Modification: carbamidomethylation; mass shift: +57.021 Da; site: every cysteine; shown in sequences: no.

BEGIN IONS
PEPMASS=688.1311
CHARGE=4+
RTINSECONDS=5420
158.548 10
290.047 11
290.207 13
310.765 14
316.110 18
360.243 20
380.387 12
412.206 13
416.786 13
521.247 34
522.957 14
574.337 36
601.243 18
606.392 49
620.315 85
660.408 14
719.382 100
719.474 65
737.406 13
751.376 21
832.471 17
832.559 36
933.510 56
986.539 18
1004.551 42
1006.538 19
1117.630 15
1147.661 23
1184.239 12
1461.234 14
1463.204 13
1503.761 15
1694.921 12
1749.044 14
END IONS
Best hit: (+26)-AGKPLLIIAEDVEGEALATLVVNTMR (confidence 30%) or something unlisted (confidence 70%)
Neutral mass: 2748.495 Da
Peak assignments:
- 521.247: y4
- 620.315: y5
- 719.382: y6
- 832.471: y7
- 933.510: y8
- 1004.551: y9
- 1117.630: y10
- 1503.761: y14
- 606.392: b6
- 719.474: b7
- 360.243: b7++
- 832.559: b8
- 416.786: b8++
- 1147.661: b11
- 574.337: b11++
- 986.539: y9-H2O
- 316.110: AED internal

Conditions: Protease for the digest: trypsin. Mass spectrometer Orbitrap Fusion Lumos, fragmentation HCD.